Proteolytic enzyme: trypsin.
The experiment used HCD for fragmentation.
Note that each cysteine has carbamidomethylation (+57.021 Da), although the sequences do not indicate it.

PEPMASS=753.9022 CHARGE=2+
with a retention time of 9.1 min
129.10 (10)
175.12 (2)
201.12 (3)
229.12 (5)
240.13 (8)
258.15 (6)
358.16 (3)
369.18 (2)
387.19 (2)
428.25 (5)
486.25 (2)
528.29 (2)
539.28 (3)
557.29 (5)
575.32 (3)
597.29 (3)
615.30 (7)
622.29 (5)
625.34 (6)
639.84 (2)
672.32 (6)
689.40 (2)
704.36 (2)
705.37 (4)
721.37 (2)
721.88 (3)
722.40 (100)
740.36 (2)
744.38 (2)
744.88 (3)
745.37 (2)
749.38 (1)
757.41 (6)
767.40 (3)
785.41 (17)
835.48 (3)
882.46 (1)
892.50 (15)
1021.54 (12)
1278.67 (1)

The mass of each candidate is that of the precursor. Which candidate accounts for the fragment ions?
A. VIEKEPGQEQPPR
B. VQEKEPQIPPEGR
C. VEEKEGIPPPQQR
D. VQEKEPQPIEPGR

It's C: VEEKEGIPPPQQR.

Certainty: very high, 99%
Fragment annotation:
  175.12 y1+
  201.12 a2+
  229.12 b2+
  240.13 internal EK-H2O
  258.15 internal EK
  358.16 b3+
  369.18 internal EEK-H2O
  387.19 internal EEK
  428.25 internal KEGI
  486.25 b4+
  528.29 y4+
  575.32 y10++
  597.29 b5-H2O+
  615.30 b5+
  625.34 y5+
  639.84 y11++
  672.32 b6+
  704.36 y12++
  705.37 y6-NH3+
  722.40 y6+
  744.88 precursor-H2O++
  745.37 precursor-NH3++
  757.41 a7+
  767.40 b7-H2O+
  785.41 b7+
  835.48 y7+
  882.46 b8+
  892.50 y8+
  1021.54 y9+
  1278.67 y11+